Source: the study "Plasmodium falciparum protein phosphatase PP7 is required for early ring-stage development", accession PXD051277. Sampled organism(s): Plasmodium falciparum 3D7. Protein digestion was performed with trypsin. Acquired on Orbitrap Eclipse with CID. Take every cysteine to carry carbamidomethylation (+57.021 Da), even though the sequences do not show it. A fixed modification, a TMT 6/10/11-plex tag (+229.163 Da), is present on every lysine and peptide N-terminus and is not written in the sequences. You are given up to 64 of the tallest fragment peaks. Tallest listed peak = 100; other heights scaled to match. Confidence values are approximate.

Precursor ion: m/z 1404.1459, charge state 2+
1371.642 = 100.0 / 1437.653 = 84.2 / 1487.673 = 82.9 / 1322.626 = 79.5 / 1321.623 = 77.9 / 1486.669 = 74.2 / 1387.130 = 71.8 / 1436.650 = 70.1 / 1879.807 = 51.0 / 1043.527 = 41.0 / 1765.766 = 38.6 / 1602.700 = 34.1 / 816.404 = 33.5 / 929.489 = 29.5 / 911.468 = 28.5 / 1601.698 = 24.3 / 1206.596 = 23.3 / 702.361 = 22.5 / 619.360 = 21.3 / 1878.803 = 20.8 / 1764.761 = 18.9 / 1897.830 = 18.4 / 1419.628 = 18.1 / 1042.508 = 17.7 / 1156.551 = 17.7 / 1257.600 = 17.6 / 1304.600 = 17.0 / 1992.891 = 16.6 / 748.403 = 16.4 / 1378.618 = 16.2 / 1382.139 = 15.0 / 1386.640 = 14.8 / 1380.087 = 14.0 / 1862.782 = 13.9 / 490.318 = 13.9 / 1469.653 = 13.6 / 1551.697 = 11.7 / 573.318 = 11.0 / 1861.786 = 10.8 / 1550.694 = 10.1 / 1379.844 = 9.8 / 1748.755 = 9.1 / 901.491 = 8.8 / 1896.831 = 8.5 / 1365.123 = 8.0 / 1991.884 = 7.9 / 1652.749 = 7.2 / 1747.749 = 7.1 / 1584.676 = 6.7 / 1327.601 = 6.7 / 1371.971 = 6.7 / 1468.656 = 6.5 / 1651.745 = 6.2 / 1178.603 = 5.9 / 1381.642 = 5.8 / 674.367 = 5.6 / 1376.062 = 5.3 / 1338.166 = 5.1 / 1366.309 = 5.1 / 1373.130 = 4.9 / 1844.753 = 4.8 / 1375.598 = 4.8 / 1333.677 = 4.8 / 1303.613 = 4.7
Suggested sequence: NTQENLNYDDNTNMYEENK, 0.99
Formula: C111[13C]8H181N29[15N]2O45S; Matched intensity: 86%; Bond coverage: 15 of 18; Order not shown by the fragments: N1-Q3, N18-K19
Assigned peaks:
y2 490.318
b3 573.318
y3 619.360
a4 674.367
b4 702.361
y4 748.403
b5 816.404
a6 901.491
y5 911.468
b6 929.489
y6 1042.508
b7 1043.527
y7 1156.551
a8 1178.603
b8 1206.596
y8 1257.600
b9-H2O 1303.613
b9-NH3 1304.600
b9 1321.623
b9 isotope 1322.626
y9 1371.642
b10-NH3 1419.628
b10 1436.650
b10 isotope 1437.653
y10-H2O 1468.656
y10-NH3 1469.653
y10 1486.669
y10 isotope 1487.673
b11 1550.694
b11 isotope 1551.697
y11-NH3 1584.676
y11 1601.698
y11 isotope 1602.700
b12 1651.745
b12 isotope 1652.749
b13-NH3 1748.755
y12 1764.761
y12 isotope 1765.766
y13-NH3 1861.786
y13-NH3 isotope 1862.782
y13 1878.803
b14-NH3 1879.807
b14 1896.831
b14 isotope 1897.830
y14 1991.884
y14 isotope 1992.891